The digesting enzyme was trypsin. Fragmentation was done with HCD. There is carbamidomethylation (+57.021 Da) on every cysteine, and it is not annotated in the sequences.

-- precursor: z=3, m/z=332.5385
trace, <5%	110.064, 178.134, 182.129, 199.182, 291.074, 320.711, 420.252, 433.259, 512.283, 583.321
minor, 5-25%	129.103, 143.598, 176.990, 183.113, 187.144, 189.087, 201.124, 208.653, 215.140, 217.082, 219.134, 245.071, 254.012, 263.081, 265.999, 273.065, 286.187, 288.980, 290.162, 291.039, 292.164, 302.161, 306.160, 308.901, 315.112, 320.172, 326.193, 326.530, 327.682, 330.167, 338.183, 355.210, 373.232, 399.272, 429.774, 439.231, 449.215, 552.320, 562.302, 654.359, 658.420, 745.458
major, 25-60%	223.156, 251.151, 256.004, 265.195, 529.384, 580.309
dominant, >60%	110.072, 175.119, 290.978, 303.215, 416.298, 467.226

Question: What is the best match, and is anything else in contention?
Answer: HLSELLKR, probability 99%

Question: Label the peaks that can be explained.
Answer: 303.22 = y2 | 416.30 = y3 | 467.23 = b4 | 110.07 = H immonium | 175.12 = y1 | 251.15 = b2 | 580.31 = b5 | 223.16 = a2 | 265.20 = y4++ | 529.38 = y4 | 449.22 = b4-H2O | 373.23 = y6++ | 745.46 = y6 | 429.77 = y7++ | 338.18 = b3 | 208.65 = y3++ | 320.17 = b3-H2O | 658.42 = y5 | 286.19 = y2-NH3 | 217.08 = int. SE | 439.23 = a4 | 183.11 = int. LS-H2O | 330.17 = int. LSE | 399.27 = y3-NH3 | 201.12 = int. LS | 143.60 = y2-NH3++ | 562.30 = b5-H2O | 189.09 = int. SE-CO | 320.71 = y5-H2O++

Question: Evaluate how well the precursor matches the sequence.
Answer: The calculated m/z equals 332.5381; accordingly, the error equals +1.3 ppm.

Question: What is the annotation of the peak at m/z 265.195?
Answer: The signal at m/z 265.195 corresponds to y4++, namely the last 4 residues (LLKR), charge 2+.

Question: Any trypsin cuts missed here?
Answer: Yes; the enzyme missed 1, after K7.